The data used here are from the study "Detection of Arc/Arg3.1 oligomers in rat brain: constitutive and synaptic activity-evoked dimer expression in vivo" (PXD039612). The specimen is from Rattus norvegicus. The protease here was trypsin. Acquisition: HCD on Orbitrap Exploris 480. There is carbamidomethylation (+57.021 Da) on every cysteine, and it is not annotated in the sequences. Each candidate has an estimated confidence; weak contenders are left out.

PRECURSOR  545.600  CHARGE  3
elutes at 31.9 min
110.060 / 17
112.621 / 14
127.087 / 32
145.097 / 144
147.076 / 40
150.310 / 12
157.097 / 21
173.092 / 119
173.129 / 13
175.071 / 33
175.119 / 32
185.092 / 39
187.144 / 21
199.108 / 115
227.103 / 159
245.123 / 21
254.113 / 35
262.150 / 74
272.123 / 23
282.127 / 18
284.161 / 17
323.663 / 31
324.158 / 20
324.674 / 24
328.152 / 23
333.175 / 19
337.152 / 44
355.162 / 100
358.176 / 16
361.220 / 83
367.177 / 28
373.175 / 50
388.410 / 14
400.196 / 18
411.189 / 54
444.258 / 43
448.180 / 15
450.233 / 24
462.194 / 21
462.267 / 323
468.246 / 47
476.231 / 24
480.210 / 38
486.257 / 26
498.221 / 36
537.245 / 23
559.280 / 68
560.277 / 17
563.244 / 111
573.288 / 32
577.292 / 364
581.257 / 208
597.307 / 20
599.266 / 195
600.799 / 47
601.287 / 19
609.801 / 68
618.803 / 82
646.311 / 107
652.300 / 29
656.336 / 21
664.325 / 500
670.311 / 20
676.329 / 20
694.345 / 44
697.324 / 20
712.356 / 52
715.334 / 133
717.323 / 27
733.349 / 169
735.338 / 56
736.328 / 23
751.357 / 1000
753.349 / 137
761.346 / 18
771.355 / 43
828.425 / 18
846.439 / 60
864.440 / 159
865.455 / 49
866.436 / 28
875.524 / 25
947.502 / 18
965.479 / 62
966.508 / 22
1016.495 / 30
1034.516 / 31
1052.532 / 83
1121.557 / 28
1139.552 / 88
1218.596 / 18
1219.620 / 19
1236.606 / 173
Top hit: ATPEPSSTLSSDTVSR
ID confidence: 0.99
Elemental formula: C66H111N19O29 | Theoretical neutral mass: 1633.7795 Da | Intensity explained: 75% | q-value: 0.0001 | Protein match: Coronin-1A (Coro1a, Q91ZN1) | Organism: Rattus norvegicus
Annotation: a2 (145.10) | internal-SS-CO (147.08) | internal-PS-CO (157.10) | b2 (173.09) | internal-SS (175.07) | y1 (175.12) | internal-PS (185.09) | internal-TP (199.11) | internal-PE (227.10) | y2-NH3 (245.12) | internal-PSS-H2O (254.11) | y2 (262.15) | internal-PSS (272.12) | y6-H2O^2 (323.66) | y6-NH3^2 (324.16) | internal-TPE (328.15) | y3 (361.22) | y7-H2O^2 (367.18) | internal-PEPS (411.19) | y4-H2O (444.26) | y4 (462.27) | internal-PSSTL (486.26) | internal-PEPSS (498.22) | y5-H2O (559.28) | internal-PSSTLS (573.29) | y5 (577.29) | internal-PEPSST (599.27) | y12-H2O^2 (609.80) | y12^2 (618.80) | y6-H2O (646.31) | b7-H2O (652.30) | y6 (664.33) | b7 (670.31) | y7-H2O (733.35) | y7 (751.36) | b8-H2O (753.35) | b8 (771.36) | y8-H2O (846.44) | y8 (864.44) | y9 (965.48) | y10-H2O (1034.52) | y10 (1052.53) | y11 (1139.55) | y12-H2O (1218.60) | y12 (1236.61)